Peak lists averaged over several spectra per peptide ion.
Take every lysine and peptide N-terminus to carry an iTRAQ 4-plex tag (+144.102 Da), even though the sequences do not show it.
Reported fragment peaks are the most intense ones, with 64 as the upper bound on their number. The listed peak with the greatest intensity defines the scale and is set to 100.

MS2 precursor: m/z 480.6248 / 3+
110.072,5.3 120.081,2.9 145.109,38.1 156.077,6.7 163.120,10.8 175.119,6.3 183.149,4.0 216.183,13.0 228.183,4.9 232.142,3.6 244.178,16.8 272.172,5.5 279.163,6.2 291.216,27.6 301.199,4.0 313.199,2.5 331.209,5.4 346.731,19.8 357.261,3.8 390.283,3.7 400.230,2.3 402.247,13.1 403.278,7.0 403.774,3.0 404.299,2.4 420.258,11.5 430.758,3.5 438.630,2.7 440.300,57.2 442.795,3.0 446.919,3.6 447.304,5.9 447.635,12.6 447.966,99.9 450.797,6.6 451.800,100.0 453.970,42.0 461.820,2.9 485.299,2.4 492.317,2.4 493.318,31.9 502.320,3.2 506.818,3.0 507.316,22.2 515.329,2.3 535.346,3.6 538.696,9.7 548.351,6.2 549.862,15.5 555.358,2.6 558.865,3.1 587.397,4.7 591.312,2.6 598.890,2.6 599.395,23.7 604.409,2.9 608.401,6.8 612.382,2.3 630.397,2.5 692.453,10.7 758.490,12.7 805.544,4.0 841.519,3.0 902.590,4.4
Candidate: VLT(ph)PIKEK
Assignment confidence: 99%
Alternatives: none
Elemental formula: C55[13C]9H115N13[15N]3O18P; Calculated mass: 1438.8526 Da; Organism: Mus musculus; Order not shown by the fragments: none
Explained peaks: 145.109 tag ion, 216.183 a(1), 244.178 b(1), 291.216 y(1), 346.731 y(3)(2+), 357.261 b(2), 402.247 y(2)-H2O, 403.278 y(4)(2+), 403.774 y(4)(2+) 13C, 420.258 y(2), 440.300 b(3)-H3PO4, 442.795 y(5)-H2O(2+), 447.966 prec-H3PO4(3+), 451.800 y(5)(2+), 461.820 b(6)-H3PO4(2+), 493.318 y(6)-H3PO4(2+), 515.329 internal IKE, 549.862 y(7)-H3PO4(2+), 612.382 internal PIKE, 692.453 y(3), 805.544 y(4), 902.590 y(5)

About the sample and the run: The analysed material came from Mus musculus. Fragmentation: HCD.